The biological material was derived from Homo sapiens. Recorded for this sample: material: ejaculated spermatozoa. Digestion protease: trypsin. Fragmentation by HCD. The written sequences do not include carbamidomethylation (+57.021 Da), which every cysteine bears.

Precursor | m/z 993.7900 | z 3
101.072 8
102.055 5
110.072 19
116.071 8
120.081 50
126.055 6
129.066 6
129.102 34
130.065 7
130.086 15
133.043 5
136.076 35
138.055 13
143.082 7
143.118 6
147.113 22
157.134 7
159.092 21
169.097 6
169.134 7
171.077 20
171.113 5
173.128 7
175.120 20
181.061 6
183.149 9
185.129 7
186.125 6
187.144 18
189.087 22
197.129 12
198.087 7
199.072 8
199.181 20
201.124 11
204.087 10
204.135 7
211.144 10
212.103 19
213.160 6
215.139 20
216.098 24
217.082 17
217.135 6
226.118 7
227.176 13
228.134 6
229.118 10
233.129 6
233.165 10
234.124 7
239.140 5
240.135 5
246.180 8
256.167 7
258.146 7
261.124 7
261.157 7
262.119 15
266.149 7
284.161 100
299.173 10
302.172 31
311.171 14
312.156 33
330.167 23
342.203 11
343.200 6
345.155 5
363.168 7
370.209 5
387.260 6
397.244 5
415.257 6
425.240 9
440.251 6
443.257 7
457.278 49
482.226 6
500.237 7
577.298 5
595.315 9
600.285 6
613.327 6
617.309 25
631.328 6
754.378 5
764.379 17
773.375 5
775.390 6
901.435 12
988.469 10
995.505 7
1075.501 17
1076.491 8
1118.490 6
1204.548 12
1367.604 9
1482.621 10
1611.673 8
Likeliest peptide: STLIDTLFNTNFEDYESSHFCPNVK with an M+1 precursor (0.90)
Calculated mass: 2977.3440 Da | Share of listed intensity explained: 70% | Organism: Homo sapiens
Ions assigned:
  102.055 Imm-E
  110.072 Imm-H
  120.081 Imm-F
  129.102 y1-18
  130.086 y1-17
  133.043 Imm-C(cam)
  136.076 Imm-Y
  147.113 y1
  171.077 b2-18
  187.144 internal TL-28
  189.087 b2
  197.129 internal TL-18
  198.087 internal NT-18
  199.072 internal DT-18
  199.181 internal LI-28
  201.124 internal ID-28
  212.103 internal PN
  215.139 internal TL
  216.098 internal NT
  217.082 internal DT
  227.176 internal LI
  229.118 internal ID
  234.124 internal FN-28
  246.180 y2
  262.119 internal FN
  284.161 b3-18
  302.172 b3
  311.171 internal PNV
  312.156 internal IDT-18
  330.167 internal IDT
  342.203 internal LID
  343.200 y3-17
  345.155 internal FNT-18
  363.168 internal FNT
  387.260 a4
  397.244 b4-18
  415.257 b4
  440.251 y4-17
  457.278 y4
  600.285 y5-17
  613.327 b6-18
  617.309 y5
  631.328 b6
  764.379 y6
  901.435 y7
  988.469 y8
  1075.501 y9
  1204.548 y10
  1367.604 y11
  1482.621 y12
  1611.673 y13